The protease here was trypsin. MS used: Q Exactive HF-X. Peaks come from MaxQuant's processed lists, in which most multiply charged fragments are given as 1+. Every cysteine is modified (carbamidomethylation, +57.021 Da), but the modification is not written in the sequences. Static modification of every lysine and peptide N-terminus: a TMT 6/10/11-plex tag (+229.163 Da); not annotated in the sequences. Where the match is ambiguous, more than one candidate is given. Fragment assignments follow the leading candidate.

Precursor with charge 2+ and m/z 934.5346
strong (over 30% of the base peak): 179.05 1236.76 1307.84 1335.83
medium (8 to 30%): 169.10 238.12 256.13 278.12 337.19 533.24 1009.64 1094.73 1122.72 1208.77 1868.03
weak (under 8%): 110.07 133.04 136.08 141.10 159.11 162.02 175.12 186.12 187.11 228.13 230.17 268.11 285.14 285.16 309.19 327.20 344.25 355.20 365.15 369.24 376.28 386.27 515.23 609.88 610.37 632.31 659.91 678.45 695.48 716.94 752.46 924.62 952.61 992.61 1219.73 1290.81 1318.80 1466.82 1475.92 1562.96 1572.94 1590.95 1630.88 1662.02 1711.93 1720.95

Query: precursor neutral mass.
Take the m/z, subtract 1.00728, multiply what remains by 2, and you get 1867.055 Da.

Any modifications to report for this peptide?
No, there is none to report.

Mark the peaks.
y1 = 179.05, y2 = 278.12, y3 = 365.15, y5 = 533.24, y6 = 632.31, b1 = 386.27, b4 = 695.48, b7 = 952.61, b8 = 1009.64, b9 = 1122.72, b10 = 1236.76, b11 = 1335.83, b12²⁺ = 716.94, b13²⁺ = 752.46, b14 = 1590.95, y5-H2O = 515.23, b4-NH3 = 678.45, b8-NH3 = 992.61, b10-NH3 = 1219.73, b10-H2O²⁺ = 609.88, b10-NH3²⁺ = 610.37, b11-NH3 = 1318.80, b11-NH3²⁺ = 659.91, b14-H2O = 1572.94, a7 = 924.62, a9 = 1094.73, a10 = 1208.77, a11 = 1307.84, a14 = 1562.96, int. PA-CO = 141.10, int. SV-CO = 159.11, int. PA = 169.10, int. SV = 187.11, int. LN = 228.13, int. PAS-H2O = 238.12, int. PAS = 256.13, int. GLN = 285.16, int. LNV = 327.20, int. VPAS = 355.20, immonium C(cam) = 133.04, tag ion = 230.17

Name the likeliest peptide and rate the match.
RPLVASVGLNVPASVC
Confidence: confident